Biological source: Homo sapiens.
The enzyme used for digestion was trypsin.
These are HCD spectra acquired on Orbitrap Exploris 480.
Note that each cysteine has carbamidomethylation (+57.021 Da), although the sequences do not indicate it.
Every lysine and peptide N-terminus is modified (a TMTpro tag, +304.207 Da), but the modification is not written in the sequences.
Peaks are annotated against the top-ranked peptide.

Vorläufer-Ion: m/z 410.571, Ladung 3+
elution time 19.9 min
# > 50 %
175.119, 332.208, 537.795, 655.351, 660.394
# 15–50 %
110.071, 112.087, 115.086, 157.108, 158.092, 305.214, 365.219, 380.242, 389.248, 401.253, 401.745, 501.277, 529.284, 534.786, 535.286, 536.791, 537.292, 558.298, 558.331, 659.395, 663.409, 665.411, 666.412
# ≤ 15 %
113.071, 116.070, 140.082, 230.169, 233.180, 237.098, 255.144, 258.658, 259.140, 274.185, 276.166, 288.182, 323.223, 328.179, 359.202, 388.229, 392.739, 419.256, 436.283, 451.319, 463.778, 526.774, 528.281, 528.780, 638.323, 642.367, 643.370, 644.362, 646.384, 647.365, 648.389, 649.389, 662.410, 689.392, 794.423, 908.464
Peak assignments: 112.087: Imm-R-NH3, 157.108: y1-H2O, 158.092: y1-NH3, 175.119: y1, 259.140: y2-NH3, 276.166: y2, 288.182: b2++, 305.214: cleaved tag, 328.179: y6++, 365.219: b4++, 419.256: b1, 501.277: y4, 558.298: y5, 558.331: b2-NH3, 638.323: y6-NH3, 655.351: y6, 794.423: y7-NH3
Likeliest peptide: NRPGPQTR (99%)
Matched intensity: 32% | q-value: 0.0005 | Protein's organism: Homo sapiens